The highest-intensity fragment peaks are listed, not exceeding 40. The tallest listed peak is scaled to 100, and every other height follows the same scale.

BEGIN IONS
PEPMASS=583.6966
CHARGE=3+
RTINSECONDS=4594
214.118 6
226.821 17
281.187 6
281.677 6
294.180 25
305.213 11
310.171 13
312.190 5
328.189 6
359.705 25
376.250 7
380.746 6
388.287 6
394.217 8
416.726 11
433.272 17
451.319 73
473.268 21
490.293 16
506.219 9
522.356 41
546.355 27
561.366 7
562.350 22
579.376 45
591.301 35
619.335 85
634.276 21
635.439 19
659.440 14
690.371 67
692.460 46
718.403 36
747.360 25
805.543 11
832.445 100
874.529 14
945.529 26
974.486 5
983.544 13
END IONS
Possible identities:
1) (tmtpro)-NGDVPLTIIAK(tmtpro): 0.99
Calculated mass: 1748.0693 Da
Error: -0.8 ppm
Backbone bonds with an ion: 5 of 10
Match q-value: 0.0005
Protein match: Predicted permease YjgP/YjgQ family (Bd2471, Q6MKD0)
Residues: 186-196
Protein's organism: Bdellovibrio bacteriovorus
Peaks accounted for: 294.18 int PLT-H2O | 305.21 whole tag | 312.19 int PLT | 451.32 y1 | 522.36 y2 | 591.30 b3 | 635.44 y3 | 690.37 b4 | 983.54 b7-H2O

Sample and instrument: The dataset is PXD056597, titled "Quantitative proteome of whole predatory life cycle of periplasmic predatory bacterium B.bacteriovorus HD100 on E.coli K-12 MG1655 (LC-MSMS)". The sample derives from Bdellovibrio bacteriovorus HD100. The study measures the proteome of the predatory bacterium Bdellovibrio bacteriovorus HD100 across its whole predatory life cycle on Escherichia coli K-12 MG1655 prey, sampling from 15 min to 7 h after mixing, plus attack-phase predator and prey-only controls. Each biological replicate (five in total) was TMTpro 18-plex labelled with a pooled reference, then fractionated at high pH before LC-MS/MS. Sample details: strain: HD100 and K-12 MG1655; material: cell pellet; genotype: wild type; medium: Ca/HEPES buffer. The proteins were cleaved with trypsin. Data acquired on Orbitrap Fusion Lumos.